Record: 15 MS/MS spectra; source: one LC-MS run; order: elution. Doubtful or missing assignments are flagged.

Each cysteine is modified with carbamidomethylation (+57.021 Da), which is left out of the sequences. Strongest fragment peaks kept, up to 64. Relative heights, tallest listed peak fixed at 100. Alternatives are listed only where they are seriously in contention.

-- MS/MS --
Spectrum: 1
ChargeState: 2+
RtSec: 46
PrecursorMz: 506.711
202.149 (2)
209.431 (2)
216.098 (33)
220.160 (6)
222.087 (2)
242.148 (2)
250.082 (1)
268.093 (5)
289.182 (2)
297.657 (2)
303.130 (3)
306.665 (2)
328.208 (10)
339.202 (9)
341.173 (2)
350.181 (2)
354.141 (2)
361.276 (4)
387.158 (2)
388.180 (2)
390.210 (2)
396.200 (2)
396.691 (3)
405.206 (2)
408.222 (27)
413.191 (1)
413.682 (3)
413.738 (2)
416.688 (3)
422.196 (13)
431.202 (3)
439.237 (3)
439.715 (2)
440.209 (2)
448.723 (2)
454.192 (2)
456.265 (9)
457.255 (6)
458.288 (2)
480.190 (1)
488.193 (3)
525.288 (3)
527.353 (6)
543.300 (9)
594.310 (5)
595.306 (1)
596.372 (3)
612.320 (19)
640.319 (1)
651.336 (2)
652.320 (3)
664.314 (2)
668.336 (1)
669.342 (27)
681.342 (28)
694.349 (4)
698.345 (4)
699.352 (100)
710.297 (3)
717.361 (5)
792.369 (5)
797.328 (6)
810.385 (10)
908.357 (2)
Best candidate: SQSS(ph)SQFR(+6) (prob. 85%)
Assigned peaks: 699.352 = y6-H3PO4+, 216.098 = b2+, 612.320 = y5-H3PO4+, 328.208 = y2+, 543.300 = y4+, 456.265 = y3+, 797.328 = y6+, 525.288 = y4-H2O+, 710.297 = y5+, 439.237 = y3-NH3+, 303.130 = b3+, 350.181 = y6-H3PO4++, 306.665 = y5-H3PO4++, 454.192 = y7-H2O++, 908.357 = y7-NH3+

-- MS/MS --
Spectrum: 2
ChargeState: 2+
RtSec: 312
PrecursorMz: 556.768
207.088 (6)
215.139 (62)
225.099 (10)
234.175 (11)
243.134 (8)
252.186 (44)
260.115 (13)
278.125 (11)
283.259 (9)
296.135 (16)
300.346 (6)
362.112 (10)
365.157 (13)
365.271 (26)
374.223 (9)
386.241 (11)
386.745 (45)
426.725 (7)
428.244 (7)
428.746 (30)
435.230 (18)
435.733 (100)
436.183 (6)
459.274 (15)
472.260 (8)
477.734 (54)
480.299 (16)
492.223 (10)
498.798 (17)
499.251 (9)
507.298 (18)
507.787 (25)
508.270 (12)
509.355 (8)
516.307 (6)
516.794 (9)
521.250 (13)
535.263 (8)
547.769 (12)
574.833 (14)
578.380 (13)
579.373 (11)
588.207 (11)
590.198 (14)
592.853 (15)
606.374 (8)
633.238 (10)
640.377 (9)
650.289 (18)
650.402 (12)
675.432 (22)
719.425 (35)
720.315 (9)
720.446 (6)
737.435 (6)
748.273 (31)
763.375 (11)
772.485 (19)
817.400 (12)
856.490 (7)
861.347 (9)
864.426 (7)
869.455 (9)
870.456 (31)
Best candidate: ASHS(ph)AVDITK(+4) (prob. 99%)
Assigned peaks: 215.139 = internal IT, 477.734 = y8++, 252.186 = y2+, 719.425 = y7-H3PO4+, 748.273 = b7+, 428.746 = y8-H3PO4++, 365.271 = y3+, 650.289 = b7-H3PO4+, 480.299 = y4+, 296.135 = b3+, 521.250 = y9++, 365.157 = b4-H3PO4+, 817.400 = y7+, 650.402 = y6+, 547.769 = precursor-H2O++, 278.125 = b3-H2O+, 234.175 = y2-H2O+, 763.375 = b8-H3PO4+, 225.099 = internal SH, 633.238 = b6+, 861.347 = b8+, 472.260 = y9-H3PO4++, 535.263 = b6-H3PO4+, 864.426 = b9-H3PO4+, 856.490 = y8-H3PO4+, 207.088 = internal SH-H2O

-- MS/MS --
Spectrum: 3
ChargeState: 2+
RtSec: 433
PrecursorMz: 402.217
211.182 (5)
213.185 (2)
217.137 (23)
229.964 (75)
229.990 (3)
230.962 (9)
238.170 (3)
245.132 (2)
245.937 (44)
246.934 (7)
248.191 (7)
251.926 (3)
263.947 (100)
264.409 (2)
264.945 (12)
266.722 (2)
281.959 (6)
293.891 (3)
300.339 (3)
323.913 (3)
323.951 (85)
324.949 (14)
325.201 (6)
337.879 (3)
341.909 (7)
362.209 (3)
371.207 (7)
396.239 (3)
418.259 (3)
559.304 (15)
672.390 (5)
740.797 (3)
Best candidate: MIYASSK(+4) (prob. 90%)
Assigned peaks: 217.137 = a2+, 559.304 = y5+, 325.201 = y3+, 672.390 = y6+, 238.170 = y2+, 396.239 = y4+, 245.132 = b2+

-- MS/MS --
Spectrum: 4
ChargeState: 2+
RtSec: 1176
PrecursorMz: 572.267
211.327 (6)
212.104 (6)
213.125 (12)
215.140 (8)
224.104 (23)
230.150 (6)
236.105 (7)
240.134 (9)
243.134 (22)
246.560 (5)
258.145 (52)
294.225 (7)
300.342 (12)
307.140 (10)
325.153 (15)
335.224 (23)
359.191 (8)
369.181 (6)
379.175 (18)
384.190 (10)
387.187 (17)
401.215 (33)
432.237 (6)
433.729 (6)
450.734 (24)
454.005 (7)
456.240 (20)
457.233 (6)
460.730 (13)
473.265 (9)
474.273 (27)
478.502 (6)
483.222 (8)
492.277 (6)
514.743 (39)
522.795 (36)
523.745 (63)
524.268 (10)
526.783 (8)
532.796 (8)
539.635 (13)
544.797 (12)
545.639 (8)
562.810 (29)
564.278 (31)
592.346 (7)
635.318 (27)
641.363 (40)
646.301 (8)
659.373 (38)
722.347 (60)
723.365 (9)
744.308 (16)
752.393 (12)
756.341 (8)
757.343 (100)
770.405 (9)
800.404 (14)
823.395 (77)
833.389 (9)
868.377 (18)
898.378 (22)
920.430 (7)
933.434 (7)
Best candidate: SGLEPASS(ph)PSK(+4) (prob. 25%) or SGLEPAS(ph)SPSK(+4) (prob. 10%)
Same sequence; the site is what is uncertain.
Assigned peaks for the leading candidate: 757.343 = y7+, 258.145 = b3+, 659.373 = y7-H3PO4+, 335.224 = y3+, 868.377 = y8-H2O+, 379.175 = y7++, 387.187 = b4+, 240.134 = b3-H2O+, 359.191 = a4+, 230.150 = a3+, 369.181 = b4-H2O+

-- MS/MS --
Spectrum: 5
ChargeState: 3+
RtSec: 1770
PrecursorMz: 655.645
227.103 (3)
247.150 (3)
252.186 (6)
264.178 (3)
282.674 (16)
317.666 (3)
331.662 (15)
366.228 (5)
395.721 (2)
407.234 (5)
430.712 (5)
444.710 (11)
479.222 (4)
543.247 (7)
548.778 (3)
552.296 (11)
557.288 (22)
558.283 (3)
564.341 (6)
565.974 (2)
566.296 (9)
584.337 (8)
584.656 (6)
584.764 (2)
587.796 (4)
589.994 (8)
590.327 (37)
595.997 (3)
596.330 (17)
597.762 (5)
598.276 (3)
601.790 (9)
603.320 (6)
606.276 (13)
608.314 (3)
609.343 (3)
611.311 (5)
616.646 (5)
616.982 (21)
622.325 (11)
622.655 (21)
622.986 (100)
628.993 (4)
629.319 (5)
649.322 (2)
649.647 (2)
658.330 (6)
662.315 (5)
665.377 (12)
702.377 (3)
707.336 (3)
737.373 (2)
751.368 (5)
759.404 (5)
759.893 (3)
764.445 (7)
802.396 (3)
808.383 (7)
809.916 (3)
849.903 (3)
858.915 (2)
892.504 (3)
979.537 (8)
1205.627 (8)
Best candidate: TR(+6)S(ph)R(+6)S(ph)PESQVIGENTK(+4) (prob. 95%)
Assigned peaks: 622.986 = precursor-H3PO4+++, 331.662 = b5-H3PO4++, 665.377 = y6+, 552.296 = y5+, 444.710 = b7-H3PO4++, 601.790 = b10-H3PO4++, 1205.627 = y11+, 979.537 = y9+, 764.445 = y7+, 808.383 = b14-H3PO4++, 658.330 = b11-H3PO4++, 252.186 = y2+, 603.320 = y11++, 662.315 = b5-H3PO4+, 366.228 = y3+, 751.368 = b13-H3PO4++, 264.178 = b2+, 892.504 = y8+, 802.396 = y14-H3PO4++, 227.103 = internal PE, 247.150 = b2-NH3+, 649.647 = precursor-H2O+++, 858.915 = b15-H3PO4++

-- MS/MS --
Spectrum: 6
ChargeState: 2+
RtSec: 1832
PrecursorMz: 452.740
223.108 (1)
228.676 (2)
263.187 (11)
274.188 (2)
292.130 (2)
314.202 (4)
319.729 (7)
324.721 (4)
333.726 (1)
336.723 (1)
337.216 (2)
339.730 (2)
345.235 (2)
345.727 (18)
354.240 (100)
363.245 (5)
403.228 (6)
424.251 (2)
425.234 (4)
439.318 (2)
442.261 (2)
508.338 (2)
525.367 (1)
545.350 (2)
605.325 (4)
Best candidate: EGLYQYK(+4) (prob. 80%)
Assigned peaks: 605.325 = y4+, 314.202 = y2+, 425.234 = y3-NH3+, 424.251 = y3-H2O+, 442.261 = y3+

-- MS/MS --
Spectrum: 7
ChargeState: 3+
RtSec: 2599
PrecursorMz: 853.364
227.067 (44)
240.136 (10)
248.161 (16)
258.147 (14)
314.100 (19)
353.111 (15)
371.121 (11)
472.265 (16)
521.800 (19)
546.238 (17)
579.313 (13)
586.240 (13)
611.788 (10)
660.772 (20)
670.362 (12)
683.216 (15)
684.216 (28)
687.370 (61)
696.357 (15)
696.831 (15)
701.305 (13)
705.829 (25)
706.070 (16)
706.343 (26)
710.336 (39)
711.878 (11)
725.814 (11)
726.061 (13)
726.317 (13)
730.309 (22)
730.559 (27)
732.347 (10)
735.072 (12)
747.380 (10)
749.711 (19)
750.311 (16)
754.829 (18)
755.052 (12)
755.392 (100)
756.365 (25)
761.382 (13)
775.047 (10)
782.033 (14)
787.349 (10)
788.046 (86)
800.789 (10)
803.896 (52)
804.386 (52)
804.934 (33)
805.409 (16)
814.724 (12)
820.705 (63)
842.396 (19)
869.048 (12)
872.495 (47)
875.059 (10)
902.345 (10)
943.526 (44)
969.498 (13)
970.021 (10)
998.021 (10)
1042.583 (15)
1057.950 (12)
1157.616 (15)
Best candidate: KES(ph)KEEET(ph)S(ph)IDVAGKPNEVTK (prob. 75%)
Assigned peaks: 820.705 = precursor-H3PO4+++, 687.370 = y6+, 872.495 = y8+, 943.526 = y9+, 521.800 = y10++, 842.396 = b7-H3PO4+, 248.161 = y2+, 472.265 = y9++, 1042.583 = y10+, 1157.616 = y11+, 258.147 = b2+, 579.313 = y11++, 670.362 = y13-H3PO4++, 240.136 = b2-H2O+

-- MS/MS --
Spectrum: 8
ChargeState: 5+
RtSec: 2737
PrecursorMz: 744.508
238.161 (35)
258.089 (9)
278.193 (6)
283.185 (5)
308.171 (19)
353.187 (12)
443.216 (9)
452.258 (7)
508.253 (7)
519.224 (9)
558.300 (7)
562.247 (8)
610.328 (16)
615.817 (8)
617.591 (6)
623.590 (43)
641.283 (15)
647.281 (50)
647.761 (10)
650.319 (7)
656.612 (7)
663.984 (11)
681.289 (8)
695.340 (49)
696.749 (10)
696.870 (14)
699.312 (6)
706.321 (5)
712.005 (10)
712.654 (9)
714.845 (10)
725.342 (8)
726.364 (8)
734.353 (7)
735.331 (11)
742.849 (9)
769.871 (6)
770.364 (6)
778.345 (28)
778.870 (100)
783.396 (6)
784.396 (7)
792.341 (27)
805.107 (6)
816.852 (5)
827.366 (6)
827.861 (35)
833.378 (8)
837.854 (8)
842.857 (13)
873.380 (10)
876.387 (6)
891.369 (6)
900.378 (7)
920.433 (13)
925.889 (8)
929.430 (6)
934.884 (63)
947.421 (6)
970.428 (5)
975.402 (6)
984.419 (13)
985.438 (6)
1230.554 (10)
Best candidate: GHLAEAEGHR(+6)DTCDEDS(ph)VAGESDR(+6)IDDGT(ph)VNGR(+6) (prob. 30%) or GHLAEAEGHR(+6)DTCDEDS(ph)VAGES(ph)DR(+6)IDDGTVNGR(+6) (prob. 10%)
Same sequence; the site is what is uncertain.
Assigned peaks for the leading candidate: 934.884 = b17-H3PO4++, 238.161 = y2+, 778.345 = b14++, 308.171 = b3+, 984.419 = b18-H3PO4++, 842.857 = b15++, 519.224 = b14+++, 742.849 = y14-H3PO4++, 562.247 = b15+++, 508.253 = b5+, 900.378 = b16++, 891.369 = b16-H2O++, 827.366 = y15++

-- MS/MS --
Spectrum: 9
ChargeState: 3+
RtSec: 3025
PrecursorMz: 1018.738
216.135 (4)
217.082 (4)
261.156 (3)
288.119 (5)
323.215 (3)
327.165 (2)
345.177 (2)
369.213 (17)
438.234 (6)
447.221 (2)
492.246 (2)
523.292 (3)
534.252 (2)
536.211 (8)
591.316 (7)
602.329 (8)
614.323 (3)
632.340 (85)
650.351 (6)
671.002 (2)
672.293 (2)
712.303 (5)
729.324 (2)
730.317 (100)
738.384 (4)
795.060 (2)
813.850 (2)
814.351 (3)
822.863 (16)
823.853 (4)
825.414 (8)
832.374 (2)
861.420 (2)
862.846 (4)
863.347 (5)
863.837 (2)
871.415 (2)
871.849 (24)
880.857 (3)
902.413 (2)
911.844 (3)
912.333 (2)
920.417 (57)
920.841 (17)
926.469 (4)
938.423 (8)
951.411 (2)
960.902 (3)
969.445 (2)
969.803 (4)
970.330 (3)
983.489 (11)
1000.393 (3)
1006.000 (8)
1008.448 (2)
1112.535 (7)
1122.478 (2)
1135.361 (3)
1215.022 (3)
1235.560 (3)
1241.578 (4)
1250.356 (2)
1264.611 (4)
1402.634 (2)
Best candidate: SEAAAPHTDAGGGLS(ph)S(ph)DEEEGTSSQAEAAR(+6) (prob. 90%)
Assigned peaks: 983.489 = y10+, 825.414 = y8+, 1112.535 = y11+, 288.119 = b3+, 217.082 = b2+, 738.384 = y7+, 926.469 = y9+, 1241.578 = y12+, 1235.560 = b14+, 523.292 = y5+, 323.215 = y3+, 492.246 = y10++, 1008.448 = b11+, 1122.478 = b13+, 951.411 = b10+

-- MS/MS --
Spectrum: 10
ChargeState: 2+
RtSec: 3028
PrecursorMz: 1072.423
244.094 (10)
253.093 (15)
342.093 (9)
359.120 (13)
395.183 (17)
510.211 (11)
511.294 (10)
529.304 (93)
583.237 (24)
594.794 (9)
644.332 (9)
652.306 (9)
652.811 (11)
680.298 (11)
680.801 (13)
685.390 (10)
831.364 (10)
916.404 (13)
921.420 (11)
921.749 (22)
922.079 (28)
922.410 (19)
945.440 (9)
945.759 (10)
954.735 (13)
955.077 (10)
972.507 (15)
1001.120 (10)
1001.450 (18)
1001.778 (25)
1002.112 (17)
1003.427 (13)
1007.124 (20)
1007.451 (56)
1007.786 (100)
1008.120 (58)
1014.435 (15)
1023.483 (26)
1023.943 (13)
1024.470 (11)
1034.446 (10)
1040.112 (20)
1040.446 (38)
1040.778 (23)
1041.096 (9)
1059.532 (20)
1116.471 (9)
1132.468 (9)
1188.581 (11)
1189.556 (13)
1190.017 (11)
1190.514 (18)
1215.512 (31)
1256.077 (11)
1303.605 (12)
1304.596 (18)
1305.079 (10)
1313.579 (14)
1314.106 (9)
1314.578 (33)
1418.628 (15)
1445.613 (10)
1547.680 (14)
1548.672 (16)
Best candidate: ELDQDMVT(ph)EDEDDPGSHK(+4) (prob. 90%)
Assigned peaks: 529.304 = y5+, 1314.578 = y12-H3PO4+, 1215.512 = y11-H3PO4+, 583.237 = b5-H2O+, 359.120 = internal DQD, 1003.427 = y9+, 1445.613 = y13-H3PO4+, 511.294 = y5-H2O+, 831.364 = b7+, 644.332 = y6+, 1132.468 = y10+

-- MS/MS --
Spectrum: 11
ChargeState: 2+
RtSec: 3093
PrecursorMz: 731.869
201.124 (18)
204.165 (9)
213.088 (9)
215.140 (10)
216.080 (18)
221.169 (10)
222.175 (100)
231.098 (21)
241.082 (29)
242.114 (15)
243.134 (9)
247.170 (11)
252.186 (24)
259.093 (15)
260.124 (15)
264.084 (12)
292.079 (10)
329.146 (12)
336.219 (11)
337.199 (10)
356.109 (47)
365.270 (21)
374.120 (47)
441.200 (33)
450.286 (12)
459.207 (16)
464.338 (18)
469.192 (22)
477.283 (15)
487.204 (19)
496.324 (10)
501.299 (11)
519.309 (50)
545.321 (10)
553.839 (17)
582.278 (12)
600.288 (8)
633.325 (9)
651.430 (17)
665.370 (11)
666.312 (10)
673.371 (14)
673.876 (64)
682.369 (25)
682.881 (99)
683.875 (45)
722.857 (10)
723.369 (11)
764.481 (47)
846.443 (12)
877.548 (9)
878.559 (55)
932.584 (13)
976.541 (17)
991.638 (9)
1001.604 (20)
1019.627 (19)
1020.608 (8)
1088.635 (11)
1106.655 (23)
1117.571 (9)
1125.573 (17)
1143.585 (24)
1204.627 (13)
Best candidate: EEDILNK(+4)S(ph)LDAK(+4) (prob. 99%)
Assigned peaks: 222.175 = y2+, 682.881 = precursor-H3PO4++, 878.559 = y8-H3PO4+, 519.309 = y5-H3PO4+, 374.120 = b3+, 356.109 = b3-H2O+, 241.082 = b2-H2O+, 1143.585 = b10-H3PO4+, 1106.655 = y10-H3PO4+, 469.192 = b4-H2O+, 231.098 = a2+, 487.204 = b4+, 553.839 = y10-H3PO4++, 976.541 = y8+, 651.430 = y6-H3PO4+, 459.207 = a4+, 259.093 = b2+, 450.286 = y4+, 582.278 = b5-H2O+, 846.443 = b7+, 247.170 = internal NK(+4), 496.324 = y9-H3PO4++, 337.199 = y3+, 722.857 = precursor-H2O++, 204.165 = y2-H2O+, 991.638 = y9-H3PO4+, 600.288 = b5+

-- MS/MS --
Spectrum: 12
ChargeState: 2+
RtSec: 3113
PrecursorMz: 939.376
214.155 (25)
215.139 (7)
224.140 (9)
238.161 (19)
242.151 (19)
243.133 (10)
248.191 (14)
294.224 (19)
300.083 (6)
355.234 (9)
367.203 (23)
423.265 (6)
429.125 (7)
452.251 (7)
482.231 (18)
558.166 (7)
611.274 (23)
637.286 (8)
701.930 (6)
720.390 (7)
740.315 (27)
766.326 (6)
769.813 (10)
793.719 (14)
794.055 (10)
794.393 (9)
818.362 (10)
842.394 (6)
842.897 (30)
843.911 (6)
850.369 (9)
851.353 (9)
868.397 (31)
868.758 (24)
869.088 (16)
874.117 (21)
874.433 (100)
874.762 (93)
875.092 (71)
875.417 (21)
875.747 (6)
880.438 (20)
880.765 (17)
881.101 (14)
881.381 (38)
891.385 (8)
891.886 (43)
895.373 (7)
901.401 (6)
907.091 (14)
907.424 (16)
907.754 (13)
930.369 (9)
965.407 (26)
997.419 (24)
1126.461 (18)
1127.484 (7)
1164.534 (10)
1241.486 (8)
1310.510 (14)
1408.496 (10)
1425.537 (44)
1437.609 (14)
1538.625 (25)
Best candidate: QLLDS(ph)DEEQEEDEGR(+6) (prob. 99%)
Assigned peaks: 1425.537 = y12-H3PO4+, 740.315 = y6+, 214.155 = a2+, 1538.625 = y13-H3PO4+, 997.419 = y8+, 367.203 = y3+, 611.274 = y5+, 238.161 = y2+, 242.151 = b2+, 1126.461 = y9+, 482.231 = y4+, 1310.510 = y11-H3PO4+, 769.813 = y13-H3PO4++, 1408.496 = y11+, 355.234 = b3+, 224.140 = b2-H2O+, 851.353 = y7-NH3+, 930.369 = precursor-H2O++, 850.369 = y7-H2O+, 1241.486 = y10+, 452.251 = b4-H2O+

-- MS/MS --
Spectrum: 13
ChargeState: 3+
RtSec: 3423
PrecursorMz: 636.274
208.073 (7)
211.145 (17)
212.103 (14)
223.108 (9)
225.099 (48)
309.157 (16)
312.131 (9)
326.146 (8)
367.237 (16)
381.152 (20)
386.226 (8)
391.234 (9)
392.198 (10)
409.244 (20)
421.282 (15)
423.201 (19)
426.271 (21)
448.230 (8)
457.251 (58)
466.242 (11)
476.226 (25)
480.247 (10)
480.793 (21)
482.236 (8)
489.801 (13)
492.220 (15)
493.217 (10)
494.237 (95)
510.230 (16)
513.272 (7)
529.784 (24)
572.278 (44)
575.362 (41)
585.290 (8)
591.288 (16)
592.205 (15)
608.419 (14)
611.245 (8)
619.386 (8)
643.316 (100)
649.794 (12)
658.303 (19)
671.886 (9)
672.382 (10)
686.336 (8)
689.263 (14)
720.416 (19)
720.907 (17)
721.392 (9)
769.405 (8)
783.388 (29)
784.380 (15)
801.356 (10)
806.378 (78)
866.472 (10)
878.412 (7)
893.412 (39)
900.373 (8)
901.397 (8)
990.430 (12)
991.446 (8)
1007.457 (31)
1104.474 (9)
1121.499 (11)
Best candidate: SHSS(ph)LPPNNSYADFER(+6) (prob. 90%) or SHS(ph)SLPPNNSYADFER(+6) (prob. 10%)
Same sequence; the site is what is uncertain.
Assigned peaks for the leading candidate: 643.316 = y5+, 494.237 = b5-H3PO4+, 806.378 = y6+, 457.251 = y3+, 225.099 = b2+, 572.278 = y4+, 893.412 = y7+, 1007.457 = y8+, 381.152 = b4-H3PO4+, 658.303 = y11++, 423.201 = internal PPNN, 211.145 = internal LP, 309.157 = internal PPN, 591.288 = b6-H3PO4+, 510.230 = internal PPNNS, 212.103 = internal PN, 689.263 = b6+, 990.430 = y8-NH3+, 649.794 = y11-NH3++, 1121.499 = y9+, 1104.474 = y9-NH3+, 312.131 = b3+, 326.146 = internal PNN

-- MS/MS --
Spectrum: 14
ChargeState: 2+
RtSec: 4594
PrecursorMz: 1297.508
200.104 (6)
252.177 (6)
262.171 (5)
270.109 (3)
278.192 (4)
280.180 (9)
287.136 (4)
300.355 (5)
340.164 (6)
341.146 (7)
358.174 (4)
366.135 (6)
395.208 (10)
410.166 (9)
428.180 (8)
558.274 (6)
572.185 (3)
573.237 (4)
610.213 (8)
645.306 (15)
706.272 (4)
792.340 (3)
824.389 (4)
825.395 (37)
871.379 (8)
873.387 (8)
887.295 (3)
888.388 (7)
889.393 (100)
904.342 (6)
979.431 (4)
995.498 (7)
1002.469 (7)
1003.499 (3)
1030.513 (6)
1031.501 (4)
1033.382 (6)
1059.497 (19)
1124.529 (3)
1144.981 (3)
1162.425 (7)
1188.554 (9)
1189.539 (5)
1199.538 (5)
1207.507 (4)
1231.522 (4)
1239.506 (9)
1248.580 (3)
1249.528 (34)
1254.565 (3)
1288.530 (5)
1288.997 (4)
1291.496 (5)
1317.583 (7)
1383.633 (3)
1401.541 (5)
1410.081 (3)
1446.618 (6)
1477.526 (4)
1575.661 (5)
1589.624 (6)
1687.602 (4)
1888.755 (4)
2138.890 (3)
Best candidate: QASASYDS(ph)EEEEEGLPM(ox)SYDEK(+4) (prob. 98%)
Assigned peaks: 889.393 = y7+, 825.395 = y7-CH4SO+, 1059.497 = y9+, 645.306 = y5+, 395.208 = y3+, 280.180 = y2+, 1188.554 = y10+, 871.379 = y7-H2O+, 428.180 = b5-NH3+, 1002.469 = y8+, 341.146 = b4-NH3+, 1317.583 = y11+, 995.498 = y9-CH4SO+, 200.104 = b2+, 558.274 = y4+, 340.164 = b4-H2O+, 1446.618 = y12+, 262.171 = y2-H2O+, 1575.661 = y13+, 1888.755 = y16-H3PO4+, 358.174 = b4+, 287.136 = b3+, 1288.997 = precursor-NH3++, 706.272 = b7-NH3+, 1687.602 = b15-H2O+, 2138.890 = y18-H3PO4+, 270.109 = b3-NH3+, 792.340 = y6+

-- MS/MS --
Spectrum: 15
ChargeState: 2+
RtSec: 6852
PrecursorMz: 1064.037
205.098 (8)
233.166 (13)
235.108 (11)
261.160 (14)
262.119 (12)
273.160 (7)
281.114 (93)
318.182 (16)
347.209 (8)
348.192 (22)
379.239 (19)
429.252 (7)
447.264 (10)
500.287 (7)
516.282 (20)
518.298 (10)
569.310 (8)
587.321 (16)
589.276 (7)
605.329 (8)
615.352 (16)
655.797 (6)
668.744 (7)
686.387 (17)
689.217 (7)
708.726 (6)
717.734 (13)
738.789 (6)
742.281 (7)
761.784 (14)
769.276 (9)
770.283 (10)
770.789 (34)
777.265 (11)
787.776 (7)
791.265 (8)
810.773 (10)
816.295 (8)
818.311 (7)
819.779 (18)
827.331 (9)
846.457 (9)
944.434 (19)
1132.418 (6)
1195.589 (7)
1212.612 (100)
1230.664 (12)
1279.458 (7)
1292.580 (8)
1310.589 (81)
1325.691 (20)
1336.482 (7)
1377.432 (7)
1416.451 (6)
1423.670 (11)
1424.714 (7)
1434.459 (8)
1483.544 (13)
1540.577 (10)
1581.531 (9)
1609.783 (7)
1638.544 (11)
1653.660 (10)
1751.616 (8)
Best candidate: SFLVASVLPGPDGNINS(ph)PTR(+6) (prob. 90%)
Assigned peaks: 1212.612 = y12-H3PO4+, 1310.589 = y12+, 348.192 = b3+, 1325.691 = y13-H3PO4+, 379.239 = y3+, 944.434 = y8+, 686.387 = b7-H2O+, 587.321 = b6-H2O+, 261.160 = internal FL, 233.166 = internal FL-CO, 235.108 = b2+, 1423.670 = y13+, 447.264 = b4+, 518.298 = b5+, 846.457 = y8-H3PO4+, 1292.580 = y12-H2O+, 605.329 = b6+, 429.252 = b4-H2O+, 500.287 = b5-H2O+, 1609.783 = y15+, 655.797 = y12++

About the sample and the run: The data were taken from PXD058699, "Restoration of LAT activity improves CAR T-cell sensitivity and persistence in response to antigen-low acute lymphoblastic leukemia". The biological source of the sample is Homo sapiens. Experimental condition: strain: Jurkat (CD22BBz CAR clone) co-incubated with NALM6; material: cells; time: 15 min co-incubation; extract: phosphopeptides (TiO2 and Fe-NTA enrichment); fraction: high pH fraction 6. The protease here was trypsin. How were the spectra acquired? On Q Exactive HF-X, using HCD.